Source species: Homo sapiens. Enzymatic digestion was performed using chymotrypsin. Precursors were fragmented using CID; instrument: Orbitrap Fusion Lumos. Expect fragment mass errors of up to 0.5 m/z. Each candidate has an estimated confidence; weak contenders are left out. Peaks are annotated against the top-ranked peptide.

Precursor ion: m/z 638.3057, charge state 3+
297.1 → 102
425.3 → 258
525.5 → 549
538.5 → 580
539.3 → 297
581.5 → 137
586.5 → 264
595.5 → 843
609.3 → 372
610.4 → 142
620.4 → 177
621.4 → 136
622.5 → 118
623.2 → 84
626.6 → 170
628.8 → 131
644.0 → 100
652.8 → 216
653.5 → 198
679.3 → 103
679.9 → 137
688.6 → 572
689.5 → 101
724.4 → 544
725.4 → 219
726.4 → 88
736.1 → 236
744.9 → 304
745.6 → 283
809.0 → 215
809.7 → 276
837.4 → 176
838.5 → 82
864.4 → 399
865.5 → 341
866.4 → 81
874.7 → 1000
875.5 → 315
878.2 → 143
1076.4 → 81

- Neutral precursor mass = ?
  1911.895 Da [(m/z − 1.00728) × 3].

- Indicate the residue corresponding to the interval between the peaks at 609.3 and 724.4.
  It works out to 115.1, which fits aspartate (D) (residue mass 115.0).

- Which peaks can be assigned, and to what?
  y2 297.1 | y3 425.3 | y5 609.3 | y6 724.4 | y7 837.4 | y9^2 525.5 | y15^2 878.2 | b8 864.4 | b10 1076.4 | b11^2 595.5 | b12^2 652.8 | b13^2 688.6 | b14^2 744.9 | b15^2 809.0 | b16^2 874.7 | b11-H2O^2 586.5 | b12-H2O^2 644.0 | b13-H2O^2 679.3 | b10^2 or y4 538.5 | y5 iso1 610.4 | y6 iso1 725.4 | y7 iso1 838.5

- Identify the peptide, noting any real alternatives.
  GTLDHPDQPDLDAIKMF (99%)

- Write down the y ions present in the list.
  y2, y3, y5, y6, y7, y9 and y15.

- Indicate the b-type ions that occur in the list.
  b8, b10, b11, b12, b13, b14, b15 and b16.

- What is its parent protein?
  CUGBP Elav-like family member 1 (CELF1, Q92879), residues 3 to 19.

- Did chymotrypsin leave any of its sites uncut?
  The missed-cleavage count is 2, with no cut after L3 and L11.